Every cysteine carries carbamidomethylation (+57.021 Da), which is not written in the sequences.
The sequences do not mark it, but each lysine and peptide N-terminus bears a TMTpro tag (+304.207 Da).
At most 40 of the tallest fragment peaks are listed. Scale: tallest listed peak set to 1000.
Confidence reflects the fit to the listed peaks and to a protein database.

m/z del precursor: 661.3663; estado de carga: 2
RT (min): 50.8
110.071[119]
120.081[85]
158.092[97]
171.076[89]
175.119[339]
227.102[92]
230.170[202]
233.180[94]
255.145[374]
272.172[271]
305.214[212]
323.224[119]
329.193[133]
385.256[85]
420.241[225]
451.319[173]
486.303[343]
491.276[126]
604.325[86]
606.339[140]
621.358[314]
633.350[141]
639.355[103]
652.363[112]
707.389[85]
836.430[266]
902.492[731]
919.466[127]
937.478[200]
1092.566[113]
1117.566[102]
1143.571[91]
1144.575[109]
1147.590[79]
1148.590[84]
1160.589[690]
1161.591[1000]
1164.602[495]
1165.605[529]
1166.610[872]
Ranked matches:
- DSVTETLPR, probability 0.99
Modifications: only the fixed ones
Formula: C50[13C]7H97N13[15N]2O20
Precursor mass error: -2.2 ppm
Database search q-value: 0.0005
Protein match: Coagulation factor XI (F11, P03951)
Protein's organism: Homo sapiens
Fragment annotation:
110.071[119] "unknown"
120.081[85] "unknown"
158.092[97] "y1-NH3"
171.076[89] "unknown"
175.119[339] "y1"
227.102[92] "unknown"
230.170[202] "unknown"
233.180[94] "unknown"
255.145[374] "y2-NH3"
272.172[271] "y2"
305.214[212] "tag ion"
323.224[119] "unknown"
329.193[133] "unknown"
385.256[85] "y3"
420.241[225] "b1"
451.319[173] "unknown"
486.303[343] "y4"
491.276[126] "unknown"
604.325[86] "unknown"
606.339[140] "b3"
621.358[314] "unknown"
633.350[141] "unknown"
639.355[103] "unknown"
652.363[112] "prec-H2O^2+"
707.389[85] "b4"
836.430[266] "b5"
902.492[731] "y8"
919.466[127] "b6-H2O"
937.478[200] "b6"
1092.566[113] "unknown"
1117.566[102] "unknown"
1143.571[91] "unknown"
1144.575[109] "unknown"
1147.590[79] "unknown"
1148.590[84] "unknown"
1160.589[690] "unknown"
1161.591[1000] "unknown"
1164.602[495] "unknown"
1165.605[529] "unknown"
1166.610[872] "unknown"

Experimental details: The biological material was derived from Homo sapiens. The digest was prepared with trypsin. The spectra come from Orbitrap Exploris 480, and fragmentation was by HCD.